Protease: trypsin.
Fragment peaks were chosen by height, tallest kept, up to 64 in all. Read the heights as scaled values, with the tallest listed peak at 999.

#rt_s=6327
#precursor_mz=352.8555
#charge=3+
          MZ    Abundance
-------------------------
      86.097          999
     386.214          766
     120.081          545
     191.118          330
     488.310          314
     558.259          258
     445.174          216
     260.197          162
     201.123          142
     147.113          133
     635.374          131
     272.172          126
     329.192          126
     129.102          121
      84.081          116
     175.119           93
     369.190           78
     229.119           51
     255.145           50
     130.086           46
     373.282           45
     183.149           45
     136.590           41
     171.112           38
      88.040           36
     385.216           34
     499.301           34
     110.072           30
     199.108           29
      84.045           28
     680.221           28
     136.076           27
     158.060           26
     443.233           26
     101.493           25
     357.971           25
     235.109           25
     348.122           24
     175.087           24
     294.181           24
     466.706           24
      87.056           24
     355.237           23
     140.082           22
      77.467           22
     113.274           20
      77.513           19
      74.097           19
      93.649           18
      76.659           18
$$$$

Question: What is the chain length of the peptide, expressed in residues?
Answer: Length: 10 residues.

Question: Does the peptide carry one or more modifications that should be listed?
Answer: No.

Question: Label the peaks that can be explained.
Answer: 86.097 is L/I immonium; 386.214 is y4+; 558.259 is b5+; 445.174 is internal PTMD; 201.123 is internal DI-CO; 272.172 is y2+; 329.192 is y3+; 175.119 is y1+; 369.190 is y4-NH3+; 229.119 is internal DI; 255.145 is y2-NH3+; 183.149 is a2+; 136.590 is y2++; 171.112 is internal IG; 88.040 is D immonium; 499.301 is y5+; 199.108 is internal PT; 443.233 is b4+; 348.122 is internal TMD; 294.181 is b3-H2O+

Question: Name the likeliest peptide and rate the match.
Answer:
* LPTMDIGGPR 99%

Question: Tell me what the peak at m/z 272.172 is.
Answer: Assignment for m/z 272.172: y2+, i.e. the last 2 residues (PR), charge 1+.

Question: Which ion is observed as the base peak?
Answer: At m/z 86.097 the ion is L/I immonium, which denotes the immonium ion of leucine or isoleucine.